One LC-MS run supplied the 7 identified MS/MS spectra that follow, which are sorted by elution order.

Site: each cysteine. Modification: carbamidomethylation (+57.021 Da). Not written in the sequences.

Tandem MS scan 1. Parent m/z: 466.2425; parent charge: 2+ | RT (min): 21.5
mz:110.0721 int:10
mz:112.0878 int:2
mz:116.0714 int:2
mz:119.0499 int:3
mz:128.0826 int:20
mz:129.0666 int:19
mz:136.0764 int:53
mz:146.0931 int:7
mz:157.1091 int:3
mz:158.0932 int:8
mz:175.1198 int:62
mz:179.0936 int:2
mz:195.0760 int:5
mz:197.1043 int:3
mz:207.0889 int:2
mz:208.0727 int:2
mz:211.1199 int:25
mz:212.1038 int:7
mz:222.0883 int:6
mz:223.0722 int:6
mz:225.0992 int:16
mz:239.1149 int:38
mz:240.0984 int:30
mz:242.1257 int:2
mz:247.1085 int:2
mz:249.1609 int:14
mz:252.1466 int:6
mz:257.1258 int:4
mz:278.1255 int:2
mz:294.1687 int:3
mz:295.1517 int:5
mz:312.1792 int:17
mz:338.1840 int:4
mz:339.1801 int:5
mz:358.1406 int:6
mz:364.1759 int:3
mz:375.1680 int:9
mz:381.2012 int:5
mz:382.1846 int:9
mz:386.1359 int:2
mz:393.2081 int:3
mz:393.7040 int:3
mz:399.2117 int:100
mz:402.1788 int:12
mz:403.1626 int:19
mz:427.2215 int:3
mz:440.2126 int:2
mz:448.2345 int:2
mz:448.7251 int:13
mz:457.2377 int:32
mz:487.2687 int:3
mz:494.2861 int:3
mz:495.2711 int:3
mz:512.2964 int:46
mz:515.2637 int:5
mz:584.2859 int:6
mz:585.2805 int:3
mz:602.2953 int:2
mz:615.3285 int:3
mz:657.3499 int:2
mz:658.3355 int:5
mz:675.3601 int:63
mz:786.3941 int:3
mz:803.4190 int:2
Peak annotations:
110.07,imm(H)
112.09,imm(R-17)
136.08,imm(Y)
157.11,y1-18
158.09,y1-17
175.12,y1
197.10,SH-28 internal
207.09,SH-18 internal
225.10,SH internal
239.11,b2-18
240.10,b2-17
257.13,b2
294.17,y2-18
295.15,y2-17
312.18,y2
338.18,y5^2+
381.20,y3-18
382.18,y3-17
393.21,y6-18^2+
393.70,y6-17^2+
399.21,y3
402.18,b3-18
403.16,b3-17
457.24,p-18^2+
494.29,y4-18
495.27,y4-17
512.30,y4
515.26,b4-18
602.30,b5-18
657.35,y5-18
658.34,y5-17
675.36,y5
786.39,y6-17
803.42,y6
Proposed peptides:
1. QQYISHR, firm, 99%
Molecular formula: C40H62N14O12 | Bonds covered: 6 of 6 | Measured neutral mass: 930.470 Da

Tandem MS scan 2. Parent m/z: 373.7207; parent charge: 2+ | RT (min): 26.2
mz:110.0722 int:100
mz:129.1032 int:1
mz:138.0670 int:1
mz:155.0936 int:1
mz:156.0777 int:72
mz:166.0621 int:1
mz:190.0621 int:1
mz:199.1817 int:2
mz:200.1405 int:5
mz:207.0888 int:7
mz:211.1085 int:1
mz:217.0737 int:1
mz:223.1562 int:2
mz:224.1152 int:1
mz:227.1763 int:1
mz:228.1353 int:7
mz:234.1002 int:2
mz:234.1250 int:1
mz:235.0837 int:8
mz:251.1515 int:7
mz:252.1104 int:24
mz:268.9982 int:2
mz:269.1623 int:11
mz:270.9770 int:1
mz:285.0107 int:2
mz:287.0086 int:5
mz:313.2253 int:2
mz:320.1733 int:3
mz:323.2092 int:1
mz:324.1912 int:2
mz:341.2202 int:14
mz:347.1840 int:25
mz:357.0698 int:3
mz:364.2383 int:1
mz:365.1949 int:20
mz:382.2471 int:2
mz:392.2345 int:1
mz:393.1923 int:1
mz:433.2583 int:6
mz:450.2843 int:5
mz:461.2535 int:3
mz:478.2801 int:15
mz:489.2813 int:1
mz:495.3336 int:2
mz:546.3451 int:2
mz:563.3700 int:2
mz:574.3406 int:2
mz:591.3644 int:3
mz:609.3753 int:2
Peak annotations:
110.07,imm(H)
138.07,y1-18
156.08,y1
199.18,LL-28 internal
200.14,NL-28 internal
224.12,a2
227.18,LL internal
228.14,NL internal
234.10,b2-18
235.08,b2-17
251.15,y2-18
252.11,b2
269.16,y2
341.22,NLL internal
347.18,b3-18
364.24,y3-18
365.19,b3
382.25,y3
450.28,a4
461.25,b4-17
478.28,b4
495.33,y4
563.37,a5
574.34,b5-17
591.36,b5
609.38,y5
Proposed peptides:
1. HNLLLH, good, 95%
Molecular formula: C34H55N11O8 | Bonds covered: 5 of 5 | Measured neutral mass: 745.427 Da

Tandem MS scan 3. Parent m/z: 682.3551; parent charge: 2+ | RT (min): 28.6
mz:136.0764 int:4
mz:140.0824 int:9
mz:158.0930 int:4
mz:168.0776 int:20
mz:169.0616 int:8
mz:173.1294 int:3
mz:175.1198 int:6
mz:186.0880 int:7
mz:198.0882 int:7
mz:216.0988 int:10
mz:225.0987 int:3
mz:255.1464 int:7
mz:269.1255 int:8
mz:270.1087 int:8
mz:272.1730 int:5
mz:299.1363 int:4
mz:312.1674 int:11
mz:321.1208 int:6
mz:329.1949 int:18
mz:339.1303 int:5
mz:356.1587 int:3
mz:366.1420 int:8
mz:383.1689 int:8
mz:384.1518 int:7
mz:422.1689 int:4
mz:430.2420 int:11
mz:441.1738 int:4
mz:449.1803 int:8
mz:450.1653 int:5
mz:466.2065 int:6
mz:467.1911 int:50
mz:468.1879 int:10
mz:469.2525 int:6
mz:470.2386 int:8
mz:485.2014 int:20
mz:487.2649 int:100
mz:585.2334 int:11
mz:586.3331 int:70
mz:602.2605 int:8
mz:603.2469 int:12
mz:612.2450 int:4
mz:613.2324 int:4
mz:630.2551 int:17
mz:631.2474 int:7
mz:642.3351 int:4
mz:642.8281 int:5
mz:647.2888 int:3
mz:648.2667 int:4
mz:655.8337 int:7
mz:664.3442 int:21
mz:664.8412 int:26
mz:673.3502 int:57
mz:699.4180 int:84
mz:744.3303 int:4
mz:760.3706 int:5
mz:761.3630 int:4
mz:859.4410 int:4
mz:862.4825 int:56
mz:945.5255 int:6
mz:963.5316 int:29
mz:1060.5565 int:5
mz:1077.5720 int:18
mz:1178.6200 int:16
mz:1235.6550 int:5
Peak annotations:
136.08,imm(Y)
158.09,a2
168.08,b2-18
169.06,b2-17
175.12,y1
186.09,b2
198.09,TN-18 internal
216.10,TN internal
255.15,y2-17
269.13,b3-18
270.11,b3-17
272.17,y2
312.17,y3-17
329.19,y3
383.17,b4-18
384.15,b4-17
430.24,y4
469.25,y5-18
470.24,y5-17
485.20,b5-17
487.26,y5
586.33,y6
648.27,b6-17
673.35,p-18^2+
699.42,y7
760.37,b7-18
859.44,b8-18
862.48,y8
945.53,y9-18
963.53,y9
1060.56,y10-17
1077.57,y10
1178.62,y11
Proposed peptides:
1. QGTNTYLVGTGPR, firm, 99%
Molecular formula: C58H94N18O20 | Bonds covered: 11 of 12 | Measured neutral mass: 1362.696 Da

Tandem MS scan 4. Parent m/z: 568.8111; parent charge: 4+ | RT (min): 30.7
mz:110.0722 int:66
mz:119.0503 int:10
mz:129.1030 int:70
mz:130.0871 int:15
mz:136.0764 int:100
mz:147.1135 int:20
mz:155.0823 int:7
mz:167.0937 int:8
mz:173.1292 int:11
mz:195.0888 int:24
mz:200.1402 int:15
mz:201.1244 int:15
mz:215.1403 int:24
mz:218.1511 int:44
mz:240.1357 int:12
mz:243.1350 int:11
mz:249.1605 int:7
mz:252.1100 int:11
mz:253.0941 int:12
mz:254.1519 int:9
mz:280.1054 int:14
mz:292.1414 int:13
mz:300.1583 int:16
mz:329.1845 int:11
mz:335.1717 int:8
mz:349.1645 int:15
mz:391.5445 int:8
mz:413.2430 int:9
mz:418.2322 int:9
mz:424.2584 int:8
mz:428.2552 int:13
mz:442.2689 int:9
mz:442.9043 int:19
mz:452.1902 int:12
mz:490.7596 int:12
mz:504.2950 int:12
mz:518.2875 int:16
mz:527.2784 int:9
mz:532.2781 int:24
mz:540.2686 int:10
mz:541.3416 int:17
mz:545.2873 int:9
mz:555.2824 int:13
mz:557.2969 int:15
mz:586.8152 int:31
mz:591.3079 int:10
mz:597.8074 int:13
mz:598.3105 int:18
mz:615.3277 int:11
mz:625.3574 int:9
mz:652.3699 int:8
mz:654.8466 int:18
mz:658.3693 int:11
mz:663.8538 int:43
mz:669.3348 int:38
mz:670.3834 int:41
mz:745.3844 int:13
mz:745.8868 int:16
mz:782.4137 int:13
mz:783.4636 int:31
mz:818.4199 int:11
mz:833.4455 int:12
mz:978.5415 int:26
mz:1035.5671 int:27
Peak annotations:
110.07,imm(H)
129.10,y1-18
130.09,y1-17
136.08,imm(Y)
147.11,y1
155.08,PG internal
167.09,GH-28 internal
195.09,GH internal
200.14,y2-18
201.12,y2-17
218.15,y2
252.11,HN internal
254.15,GPV internal
292.14,PGH internal
300.16,ADI internal
329.18,y3-18
335.17,y6^2+
349.16,PGHG internal
391.54,y11^3+
413.24,ADII internal
418.23,y4
428.26,IKAD internal
442.90,y13^3+
452.19,HNAE internal
518.29,y10^2+
532.28,y5
545.29,PGHGPV internal
586.82,y11^2+
615.33,y12^2+
654.85,y13-18^2+
663.85,y13^2+
669.33,y6
745.38,y14^2+
745.89,y14^2+ isotope
782.41,y7
978.54,y9
1035.57,y10
Proposed peptides:
1. KIKADIIYPGHGPVIHNAEAK with an M+1 precursor, good, 90%
Molecular formula: C104H167N29O28 | Bonds covered: 12 of 20 | Measured neutral mass: 2271.215 Da (M+1 peak)

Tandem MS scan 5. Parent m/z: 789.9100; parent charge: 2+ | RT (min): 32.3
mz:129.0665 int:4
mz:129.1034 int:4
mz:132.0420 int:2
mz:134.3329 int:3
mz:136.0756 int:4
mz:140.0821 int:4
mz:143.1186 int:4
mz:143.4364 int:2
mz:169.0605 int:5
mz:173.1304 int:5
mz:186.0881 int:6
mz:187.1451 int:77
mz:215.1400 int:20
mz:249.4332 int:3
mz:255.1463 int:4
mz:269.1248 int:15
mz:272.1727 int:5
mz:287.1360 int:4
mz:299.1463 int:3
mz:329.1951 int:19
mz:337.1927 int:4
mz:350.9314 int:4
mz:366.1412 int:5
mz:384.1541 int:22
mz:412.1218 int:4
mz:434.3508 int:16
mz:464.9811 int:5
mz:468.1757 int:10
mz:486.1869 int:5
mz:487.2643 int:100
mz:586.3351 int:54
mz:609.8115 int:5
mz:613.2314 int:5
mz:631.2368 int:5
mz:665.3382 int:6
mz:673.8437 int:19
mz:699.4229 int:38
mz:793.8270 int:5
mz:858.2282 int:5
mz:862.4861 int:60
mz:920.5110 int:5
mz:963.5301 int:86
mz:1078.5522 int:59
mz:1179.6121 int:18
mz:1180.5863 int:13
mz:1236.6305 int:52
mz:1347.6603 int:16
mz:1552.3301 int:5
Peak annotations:
136.08,imm(Y)
186.09,QG internal
187.15,a2
215.14,b2
255.15,y2-17
269.12,QGT-18 internal
272.17,y2
287.14,QGT internal
329.20,y3
487.26,y5
586.34,y6
609.81,y12-18^2+
673.84,y13-18^2+
699.42,y7
862.49,y8
963.53,y9
1078.55,y10
1179.61,y11
1236.63,y12
1347.66,y13-17
Proposed peptides:
1. TLQGTN[Deamidated]TYLVGTGPR, firm, 99%
Molecular formula: C68H111N19O24 | Bonds covered: 11 of 14 | Measured neutral mass: 1577.805 Da

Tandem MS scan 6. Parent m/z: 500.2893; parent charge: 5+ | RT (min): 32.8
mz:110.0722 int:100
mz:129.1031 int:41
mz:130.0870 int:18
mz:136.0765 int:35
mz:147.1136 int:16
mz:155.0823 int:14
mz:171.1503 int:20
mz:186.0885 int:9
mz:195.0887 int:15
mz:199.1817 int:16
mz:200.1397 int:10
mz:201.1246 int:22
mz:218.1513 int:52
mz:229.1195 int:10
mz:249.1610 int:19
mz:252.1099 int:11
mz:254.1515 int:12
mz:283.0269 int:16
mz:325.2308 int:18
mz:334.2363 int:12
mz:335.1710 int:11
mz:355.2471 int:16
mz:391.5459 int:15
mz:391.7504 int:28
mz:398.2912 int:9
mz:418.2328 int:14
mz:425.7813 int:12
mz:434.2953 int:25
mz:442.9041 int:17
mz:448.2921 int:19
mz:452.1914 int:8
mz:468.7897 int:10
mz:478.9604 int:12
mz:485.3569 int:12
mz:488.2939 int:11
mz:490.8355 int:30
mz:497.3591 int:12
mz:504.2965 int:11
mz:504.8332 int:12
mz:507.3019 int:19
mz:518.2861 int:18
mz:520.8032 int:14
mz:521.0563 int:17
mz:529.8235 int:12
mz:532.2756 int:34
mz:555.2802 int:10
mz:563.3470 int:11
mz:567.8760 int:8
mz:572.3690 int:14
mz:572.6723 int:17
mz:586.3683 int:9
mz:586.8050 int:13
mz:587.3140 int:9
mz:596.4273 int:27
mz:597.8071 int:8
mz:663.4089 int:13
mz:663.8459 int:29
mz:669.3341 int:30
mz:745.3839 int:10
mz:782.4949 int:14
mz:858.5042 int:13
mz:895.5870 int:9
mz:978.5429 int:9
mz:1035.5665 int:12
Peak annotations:
110.07,imm(H)
129.10,y1-18
130.09,y1-17
136.08,imm(Y)
147.11,y1
155.08,PG internal
186.09,NA internal
195.09,GH internal
199.18,a2
200.14,y2-18
201.12,y2-17
218.15,y2
229.12,DI internal
252.11,HN internal
254.15,GPV internal
335.17,y6^2+
391.55,y11^3+
418.23,y4
442.90,y13^3+
452.19,HNAE internal
488.29,b13^3+
507.30,b14^3+
518.29,y10^2+
532.28,y5
572.67,b16^3+
586.37,b10^2+
586.81,y11^2+
663.41,b12^2+
663.85,y13^2+
669.33,y6
745.38,y14^2+
858.50,b16^2+
895.59,b8
978.54,y9
1035.57,y10
Proposed peptides:
1. LLKIKADIIYPGHGPVIHNAEAK, good, 90%
Molecular formula: C116H189N31O30 | Bonds covered: 12 of 22 | Measured neutral mass: 2496.410 Da

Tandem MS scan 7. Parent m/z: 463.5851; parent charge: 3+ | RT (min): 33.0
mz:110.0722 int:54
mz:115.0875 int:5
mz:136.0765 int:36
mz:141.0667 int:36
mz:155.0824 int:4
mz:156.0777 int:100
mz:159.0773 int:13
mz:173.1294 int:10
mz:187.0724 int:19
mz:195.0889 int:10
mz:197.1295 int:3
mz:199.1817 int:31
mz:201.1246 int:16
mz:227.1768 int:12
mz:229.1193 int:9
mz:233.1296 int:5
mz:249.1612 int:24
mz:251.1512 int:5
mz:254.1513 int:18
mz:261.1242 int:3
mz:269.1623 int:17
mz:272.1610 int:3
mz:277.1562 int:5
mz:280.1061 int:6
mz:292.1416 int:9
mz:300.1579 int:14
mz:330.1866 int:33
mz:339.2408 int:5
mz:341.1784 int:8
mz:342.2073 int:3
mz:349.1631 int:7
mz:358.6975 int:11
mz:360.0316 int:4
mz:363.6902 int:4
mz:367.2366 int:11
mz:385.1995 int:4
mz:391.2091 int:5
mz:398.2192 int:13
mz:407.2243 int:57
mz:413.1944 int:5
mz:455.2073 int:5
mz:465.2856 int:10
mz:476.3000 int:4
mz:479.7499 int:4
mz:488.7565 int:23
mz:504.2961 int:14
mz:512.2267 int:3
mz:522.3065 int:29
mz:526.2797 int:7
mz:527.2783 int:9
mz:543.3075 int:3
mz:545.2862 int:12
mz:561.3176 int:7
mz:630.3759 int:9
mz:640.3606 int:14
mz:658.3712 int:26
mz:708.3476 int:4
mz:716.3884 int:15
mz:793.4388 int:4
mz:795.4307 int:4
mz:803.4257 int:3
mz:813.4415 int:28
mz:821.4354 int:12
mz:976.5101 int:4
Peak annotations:
110.07,imm(H)
136.08,imm(Y)
155.08,PG internal
156.08,y1
159.08,a2
187.07,b2
195.09,GH internal
197.13,PV internal
199.18,II-28 internal
201.12,DI-28 internal
227.18,II internal
229.12,DI internal
233.13,YP-28 internal
249.16,IY-28 internal
251.15,y2-18
254.15,GPV internal
261.12,YP internal
269.16,y2
272.16,a3
277.16,IY internal
292.14,PGH internal
300.16,b3
330.19,y6^2+
342.21,DII internal
349.16,PGHG internal
358.70,y7^2+
367.24,GPVI internal
391.21,HGPV internal
407.22,y8^2+
455.21,YPGH internal
465.29,y4
488.76,y9^2+
522.31,y5
545.29,PGHGPV internal
716.39,y7
813.44,y8
976.51,y9
Proposed peptides:
1. ADIIYPGHGPVIH, firm, 99%
Molecular formula: C65H97N17O17 | Bonds covered: 10 of 12 | Measured neutral mass: 1387.733 Da

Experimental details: Sample source (organism): Homo sapiens. Precursor fragmentation: HCD.